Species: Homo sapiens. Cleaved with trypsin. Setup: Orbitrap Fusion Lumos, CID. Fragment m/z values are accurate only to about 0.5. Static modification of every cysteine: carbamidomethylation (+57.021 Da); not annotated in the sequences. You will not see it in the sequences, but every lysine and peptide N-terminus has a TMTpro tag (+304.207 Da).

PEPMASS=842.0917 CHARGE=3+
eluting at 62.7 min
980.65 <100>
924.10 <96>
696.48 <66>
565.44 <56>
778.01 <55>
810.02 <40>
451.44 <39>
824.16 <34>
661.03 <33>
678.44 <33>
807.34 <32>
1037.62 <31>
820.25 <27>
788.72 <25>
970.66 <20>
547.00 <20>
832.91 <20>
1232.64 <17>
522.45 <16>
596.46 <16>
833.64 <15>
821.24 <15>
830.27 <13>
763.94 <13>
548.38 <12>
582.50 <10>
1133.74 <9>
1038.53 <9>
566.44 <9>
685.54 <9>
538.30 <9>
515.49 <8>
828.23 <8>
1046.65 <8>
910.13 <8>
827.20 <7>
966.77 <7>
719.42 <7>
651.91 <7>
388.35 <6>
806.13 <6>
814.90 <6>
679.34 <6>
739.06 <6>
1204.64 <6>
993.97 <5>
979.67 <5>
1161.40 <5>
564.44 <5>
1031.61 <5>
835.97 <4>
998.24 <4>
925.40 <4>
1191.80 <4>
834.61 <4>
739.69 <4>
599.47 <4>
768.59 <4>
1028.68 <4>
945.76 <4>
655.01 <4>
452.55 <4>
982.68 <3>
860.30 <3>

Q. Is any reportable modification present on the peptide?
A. Modifications to report: none.

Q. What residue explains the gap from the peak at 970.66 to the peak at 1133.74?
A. The match is tyrosine (Y): gap 163.08, residue mass 163.06.

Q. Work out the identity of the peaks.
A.
980.65 b14++
924.10 b13++
696.48 b10++
565.44 y2
778.01 b11++
451.44 y1
661.03 b9++
678.44 y3
1037.62 b15++
970.66 y5
547.00 b7++
596.46 b8++
833.64 b12-H2O++
548.38 y2-NH3
582.50 b2
1133.74 y6
566.44 y2 iso1
719.42 b3
679.34 y3 iso1
1204.64 y7
564.44 b2-H2O
1191.80 b8
452.55 y1 iso1
860.30 y12++

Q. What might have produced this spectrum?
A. NYHSGNDVEAYEYLNK
Assignment confidence: 98%

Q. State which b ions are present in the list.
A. b2, b3, b7, b8, b9, b10, b11, b13, b14 and b15.

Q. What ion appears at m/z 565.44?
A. The m/z 565.44 peak is y2, meaning the last 2 residues (NK), charge 1+.

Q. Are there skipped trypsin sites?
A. Zero missed sites.

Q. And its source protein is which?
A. NEDD8 ultimate buster 1 (NUB1, Q9Y5A7), residues 350 to 365.